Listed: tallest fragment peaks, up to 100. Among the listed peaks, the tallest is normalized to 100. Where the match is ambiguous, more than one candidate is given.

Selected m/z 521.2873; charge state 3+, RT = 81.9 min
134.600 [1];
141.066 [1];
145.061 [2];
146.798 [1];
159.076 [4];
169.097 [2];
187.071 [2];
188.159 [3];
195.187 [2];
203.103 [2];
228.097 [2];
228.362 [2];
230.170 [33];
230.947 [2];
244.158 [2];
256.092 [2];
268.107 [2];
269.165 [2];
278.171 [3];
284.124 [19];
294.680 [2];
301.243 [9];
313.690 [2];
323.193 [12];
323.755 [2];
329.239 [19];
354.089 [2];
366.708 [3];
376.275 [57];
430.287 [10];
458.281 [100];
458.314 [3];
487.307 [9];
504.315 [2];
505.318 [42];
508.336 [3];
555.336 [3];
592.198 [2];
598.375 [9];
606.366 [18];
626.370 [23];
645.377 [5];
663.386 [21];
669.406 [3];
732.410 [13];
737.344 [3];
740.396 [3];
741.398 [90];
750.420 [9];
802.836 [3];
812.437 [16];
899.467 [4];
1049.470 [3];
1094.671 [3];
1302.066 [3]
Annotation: int AS-H2O (141.07), int SG (145.06), int AS (159.08), int PA (169.10), int AD (187.07), intact tag (230.17), y(2)-H2O^2 (244.16), int PAD (284.12), y(3)-H2O^2 (294.68), a(1) (301.24), y(4)-H2O^2 (323.19), b(1) (329.24), y(5)-H2O^2 (366.71), y(1) (376.28), a(2) (430.29), b(2) (458.28), y(2)-H2O (487.31), y(2) (505.32), b(3) (555.34), a(4) (598.38), y(3) (606.37), b(4) (626.37), y(4)-H2O (645.38), y(4) (663.39), y(5)-H2O (732.41), b(5) (741.40), y(5) (750.42), b(6) (812.44), b(7) (899.47)
Shortlist: {"(tmt)-VEPADASGTEK(tmt)": "firm, 99%"}
Modified residues: a TMT 6/10/11-plex tag on the N-terminus and a TMT 6/10/11-plex tag on K11 | Precursor error: -0.0 ppm | Intensity explained: 90% | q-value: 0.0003 | Protein match: 4-trimethylaminobutyraldehyde dehydrogenase (ALDH9A1, P49189) | Measured neutral mass: 1560.840 Da

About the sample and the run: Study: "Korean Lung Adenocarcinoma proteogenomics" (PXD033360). The sample was obtained from Homo sapiens. Experimental condition: material: lung tissue; clinical group: never-smoker lung adenocarcinoma without EGFR or ALK alteration; extract: tryptic peptides, high-pH reversed-phase fraction, global proteome; fraction: 12. Digest: trypsin. Mass spectrometer: Q Exactive. Fragmentation method: HCD.